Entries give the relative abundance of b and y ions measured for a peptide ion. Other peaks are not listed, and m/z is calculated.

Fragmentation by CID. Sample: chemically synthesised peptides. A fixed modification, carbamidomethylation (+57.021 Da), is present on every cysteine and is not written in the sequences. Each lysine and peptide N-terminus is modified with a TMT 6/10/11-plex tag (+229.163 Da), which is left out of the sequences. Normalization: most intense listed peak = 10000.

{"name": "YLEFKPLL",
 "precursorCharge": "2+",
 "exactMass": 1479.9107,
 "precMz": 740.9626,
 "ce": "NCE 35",
 "mz": [342.239,393.234,488.307,506.318,570.347,618.873,635.360,675.415,699.497,782.429,846.565,975.608,1088.692,1139.687],
 "i": [300,1700,100,1300,10000,1000,2800,3799,1100,1000,2100,1500,1801,1000],
 "assignment": ["y3","b1","y6 2+","b2","b5 2+","b6 2+","b3","b7 2+","y4","b4","y5","y6","y7","b5"]}

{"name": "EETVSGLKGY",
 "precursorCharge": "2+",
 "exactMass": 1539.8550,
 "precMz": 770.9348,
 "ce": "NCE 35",
 "mz": [359.213,488.255,589.303,596.361,651.887,680.398,688.371,709.445,766.466,775.404,832.425,853.498,945.509,952.567,1053.614,1182.657],
 "i": [2200,2800,2600,2300,10000,4299,3000,700,600,400,1000,5400,1700,1899,3201,1899],
 "assignment": ["b1","b2","b3","y3","b8 2+","b9 2+","b4","y4","y5","b5","b6","y6","b7","y7","y8","y9"]}

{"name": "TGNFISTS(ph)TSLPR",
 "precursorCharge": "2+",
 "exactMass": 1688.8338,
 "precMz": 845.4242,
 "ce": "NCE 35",
 "mz": [272.172,331.218,385.256,388.239,464.710,472.288,502.282,521.252,573.336,594.787,649.351,651.808,680.319,740.334,762.435,849.467,928.414,950.514,1041.498,1117.513,1188.566,1218.561,1302.609,1305.593,1359.630,1418.677,1515.729],
 "i": [3799,1100,2400,200,600,3401,1899,900,10000,400,2100,300,200,2800,6802,400,2700,1000,1300,600,1300,1100,2000,300,600,3899,900],
 "assignment": ["y2","b1","y3","b2","y8 2+","y4","b3","y9 2+","y5","y10 2+","b4","y11 2+","y12 2+","y6","b5","b6","y8","b7","y9","b8","y10","b9","y11","b10","y12","b11","b12"]}

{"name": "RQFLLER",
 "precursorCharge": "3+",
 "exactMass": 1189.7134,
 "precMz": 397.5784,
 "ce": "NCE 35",
 "mz": [175.119,193.639,257.669,304.162,331.203,386.271,387.745,417.246,444.287,508.808,530.330,677.398,774.482,805.457,887.566],
 "i": [3701,700,600,700,600,700,1600,2900,3899,10000,1300,700,200,200,100],
 "assignment": ["y1","b1 2+","b2 2+","y2","b3 2+","b1","b4 2+","y3","b5 2+","b6 2+","y4","y5","b4","y6","b5"]}

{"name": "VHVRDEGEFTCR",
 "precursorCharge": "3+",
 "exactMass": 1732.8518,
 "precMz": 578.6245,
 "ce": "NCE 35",
 "mz": [175.119,233.652,283.187,292.136,329.239,335.150,356.658,361.237,385.169,418.751,436.197,449.690,466.298,483.272,507.203,511.783,565.366,583.266,585.254,634.788,649.838,700.362,703.318,712.308,721.467,769.330,780.377,836.494,898.372,1013.399],
 "i": [1000,400,400,200,2100,600,200,1700,200,10000,900,200,5200,6499,500,2000,1300,3101,800,1000,2000,5698,5400,1400,400,5498,4299,300,2800,2000],
 "assignment": ["y1","b2 2+","b3 2+","y4 2+","b1","y2","y5 2+","b4 2+","y6 2+","b5 2+","y3","y7 2+","b2","b6 2+","y8 2+","b7 2+","b3","y4","y9 2+","y10 2+","b9 2+","b10 2+","y11 2+","y5","b4","y6","b11 2+","b5","y7","y8"]}